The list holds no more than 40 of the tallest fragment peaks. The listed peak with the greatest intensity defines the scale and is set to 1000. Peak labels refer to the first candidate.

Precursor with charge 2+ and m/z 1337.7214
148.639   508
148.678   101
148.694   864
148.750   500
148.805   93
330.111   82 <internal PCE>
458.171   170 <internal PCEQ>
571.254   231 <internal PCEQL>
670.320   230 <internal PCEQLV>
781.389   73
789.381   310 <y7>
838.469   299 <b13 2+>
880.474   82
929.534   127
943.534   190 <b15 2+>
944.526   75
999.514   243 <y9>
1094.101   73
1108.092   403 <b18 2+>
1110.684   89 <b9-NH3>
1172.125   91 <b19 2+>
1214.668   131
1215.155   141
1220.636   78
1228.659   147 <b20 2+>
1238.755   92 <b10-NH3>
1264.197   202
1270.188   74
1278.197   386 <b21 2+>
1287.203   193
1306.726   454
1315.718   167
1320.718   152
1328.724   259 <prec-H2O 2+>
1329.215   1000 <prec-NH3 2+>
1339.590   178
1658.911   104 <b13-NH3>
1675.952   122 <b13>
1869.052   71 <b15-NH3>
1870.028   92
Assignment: RLIAQRYLLQYQEPIPCEQLVT
Confidence in the match: 90%
Elemental formula: C121H196N32O34S
Calculated monoisotopic mass: 2673.4312 Da
Error: -1.1 ppm
Cleavages seen: 6 of 21
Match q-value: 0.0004
Organism: Homo sapiens
Residues the ladder does not order: R1-E13, P14-I15, P16-E18

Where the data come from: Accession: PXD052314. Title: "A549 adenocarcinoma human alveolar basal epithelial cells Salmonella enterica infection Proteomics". The study covers Escherichia coli and Homo sapiens. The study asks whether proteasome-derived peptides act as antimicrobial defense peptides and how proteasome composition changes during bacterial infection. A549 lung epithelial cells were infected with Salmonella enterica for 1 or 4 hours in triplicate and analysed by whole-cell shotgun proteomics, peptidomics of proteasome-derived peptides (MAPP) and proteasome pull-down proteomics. The sample: strain: A549; material: cells. No protease was added before measurement. The spectra come from Orbitrap Exploris 480, and fragmentation was by HCD.